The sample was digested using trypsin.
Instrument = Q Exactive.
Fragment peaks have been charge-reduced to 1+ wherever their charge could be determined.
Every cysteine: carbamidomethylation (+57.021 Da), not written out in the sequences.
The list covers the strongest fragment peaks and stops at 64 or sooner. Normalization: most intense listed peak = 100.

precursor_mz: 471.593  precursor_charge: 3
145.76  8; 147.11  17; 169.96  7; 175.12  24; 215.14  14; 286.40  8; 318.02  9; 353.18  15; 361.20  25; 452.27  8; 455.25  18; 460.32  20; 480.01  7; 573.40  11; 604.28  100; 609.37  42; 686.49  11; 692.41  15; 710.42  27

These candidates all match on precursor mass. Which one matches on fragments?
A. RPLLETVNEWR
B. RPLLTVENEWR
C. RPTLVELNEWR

RPLLETVNEWR, option A. The b and y ion matches total 5 for A, 3 for B and 3 for C.

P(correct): 99%
Peaks accounted for: y1 (175.12) | y2 (361.20) | y4 (604.28) | b5 (609.37) | b6-H2O (692.41) | b6 (710.42)